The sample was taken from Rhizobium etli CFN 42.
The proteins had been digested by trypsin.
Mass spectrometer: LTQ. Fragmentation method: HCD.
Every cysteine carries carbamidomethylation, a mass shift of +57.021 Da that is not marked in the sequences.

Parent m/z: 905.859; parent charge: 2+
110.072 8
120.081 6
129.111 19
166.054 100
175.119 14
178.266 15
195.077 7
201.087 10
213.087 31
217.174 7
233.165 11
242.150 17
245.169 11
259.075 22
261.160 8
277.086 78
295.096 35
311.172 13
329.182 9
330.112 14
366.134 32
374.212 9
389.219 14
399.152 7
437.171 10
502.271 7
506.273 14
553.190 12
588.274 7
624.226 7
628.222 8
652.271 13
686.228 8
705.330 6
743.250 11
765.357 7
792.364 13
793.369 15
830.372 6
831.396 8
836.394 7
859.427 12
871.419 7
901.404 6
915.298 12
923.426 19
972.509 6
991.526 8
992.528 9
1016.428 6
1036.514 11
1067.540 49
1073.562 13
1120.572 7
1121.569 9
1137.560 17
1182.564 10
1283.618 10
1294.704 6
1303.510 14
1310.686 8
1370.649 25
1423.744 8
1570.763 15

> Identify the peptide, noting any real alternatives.
FLQN(deam)GGPDADDGDAAAEM(ox)
Est. probability: 90%
Other candidates: -

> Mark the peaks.
166.054: y1, 295.096: y2, 366.134: y3, 437.171: y4, 261.160: b2, 389.219: b3, 830.372: b8, 901.404: b9, 1016.428: b10, 1303.510: b13, 277.086: y2-H2O, 233.165: a2, 399.152: int PDAD, 120.081: imm F

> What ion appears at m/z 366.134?
The identity of the m/z 366.134 peak is y3: the last 3 residues (AEM), charge 1+.

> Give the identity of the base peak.
m/z 166.054: y1, the last residue (M), charge 1+.

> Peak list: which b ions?
b2, b3, b8, b9, b10 and b13.

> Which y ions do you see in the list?
y1, y2, y3 and y4.